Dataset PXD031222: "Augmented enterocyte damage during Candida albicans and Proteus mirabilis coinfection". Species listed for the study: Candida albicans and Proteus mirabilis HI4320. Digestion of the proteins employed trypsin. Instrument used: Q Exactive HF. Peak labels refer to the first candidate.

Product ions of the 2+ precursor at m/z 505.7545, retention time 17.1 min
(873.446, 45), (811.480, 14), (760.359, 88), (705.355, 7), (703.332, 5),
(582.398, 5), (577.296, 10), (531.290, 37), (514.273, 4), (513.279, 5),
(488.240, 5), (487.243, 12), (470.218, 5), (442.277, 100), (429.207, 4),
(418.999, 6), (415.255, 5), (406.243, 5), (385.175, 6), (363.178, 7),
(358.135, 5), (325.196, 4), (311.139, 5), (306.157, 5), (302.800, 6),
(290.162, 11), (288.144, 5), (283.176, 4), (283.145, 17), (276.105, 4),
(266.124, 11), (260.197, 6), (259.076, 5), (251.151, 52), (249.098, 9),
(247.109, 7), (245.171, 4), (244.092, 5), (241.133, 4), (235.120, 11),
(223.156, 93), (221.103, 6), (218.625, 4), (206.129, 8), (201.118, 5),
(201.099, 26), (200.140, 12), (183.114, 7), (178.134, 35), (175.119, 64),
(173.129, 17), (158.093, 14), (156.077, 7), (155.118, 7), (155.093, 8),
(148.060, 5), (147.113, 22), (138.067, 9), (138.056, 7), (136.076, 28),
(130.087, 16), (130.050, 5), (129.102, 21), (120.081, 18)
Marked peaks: y1 +R at 175.119, y4 +QVE at 531.290, y6 +GD at 703.332, y7 +G at 760.359, y8 +L at 873.446, b2 +HL at 251.151, y1-NH3 at 158.093, y4-H2O at 513.279, b3-H2O at 290.162, a2 at 223.156, internal DQ at 244.092, internal GGDQ at 358.135
Best match: HLGGDQVER
Confidence: 0.99
Calculated monoisotopic mass: 1009.4941 Da
Intensity explained: 42%
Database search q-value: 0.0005
Protein: Phosphate-specific transport system accessory protein PhoU (phoU, B4EZJ9)
Location: 224-232
Order taken from the database: G4-D5, Q6-E8